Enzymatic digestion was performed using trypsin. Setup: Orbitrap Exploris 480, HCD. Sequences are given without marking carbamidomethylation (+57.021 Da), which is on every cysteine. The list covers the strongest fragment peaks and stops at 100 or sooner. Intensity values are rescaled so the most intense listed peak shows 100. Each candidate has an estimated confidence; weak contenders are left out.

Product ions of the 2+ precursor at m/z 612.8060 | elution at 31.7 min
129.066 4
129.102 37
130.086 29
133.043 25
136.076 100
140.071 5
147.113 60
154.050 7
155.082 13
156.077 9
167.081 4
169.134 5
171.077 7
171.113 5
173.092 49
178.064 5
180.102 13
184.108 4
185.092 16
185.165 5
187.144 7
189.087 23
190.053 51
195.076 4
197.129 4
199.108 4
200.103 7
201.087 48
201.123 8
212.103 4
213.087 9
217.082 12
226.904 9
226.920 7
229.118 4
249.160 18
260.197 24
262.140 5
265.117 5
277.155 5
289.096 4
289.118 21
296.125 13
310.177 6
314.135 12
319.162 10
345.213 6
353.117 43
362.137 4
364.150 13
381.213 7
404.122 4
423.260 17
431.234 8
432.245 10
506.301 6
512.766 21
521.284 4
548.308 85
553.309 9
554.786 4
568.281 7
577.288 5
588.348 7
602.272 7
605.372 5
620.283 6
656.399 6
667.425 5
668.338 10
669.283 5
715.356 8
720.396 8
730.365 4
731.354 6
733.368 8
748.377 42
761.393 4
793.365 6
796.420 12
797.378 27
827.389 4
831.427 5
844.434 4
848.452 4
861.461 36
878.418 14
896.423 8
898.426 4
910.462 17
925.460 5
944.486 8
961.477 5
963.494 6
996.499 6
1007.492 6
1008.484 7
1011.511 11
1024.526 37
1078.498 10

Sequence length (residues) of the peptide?
Length: 10 residues.

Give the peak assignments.
147.113 y1 | 262.140 y2 | 319.162 y3 | 432.245 y4 | 588.348 y5 | 748.377 y6 | 861.461 y7 | 431.234 y7^2 | 1024.526 y8 | 512.766 y8^2 | 577.288 y9^2 | 201.087 b2 | 364.150 b3 | 793.365 b6 | 1078.498 b9 | 129.102 y1-H2O | 130.086 y1-NH3 | 730.365 y6-H2O | 731.354 y6-NH3 | 844.434 y7-NH3 | 1007.492 y8-NH3 | 568.281 y9-H2O^2 | 173.092 a2 | 133.043 imm(C(cam)) | 136.076 imm(Y)

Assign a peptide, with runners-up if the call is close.
AEYLCRIGDK - very high

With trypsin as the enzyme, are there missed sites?
1 skipped, after R6.

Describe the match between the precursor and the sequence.
That is an error of +0.5 ppm, since the calculated m/z is 612.8057.

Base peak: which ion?
m/z 136.076 represents imm(Y), namely the immonium ion of tyrosine.

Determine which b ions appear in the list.
b2, b3, b6 and b9.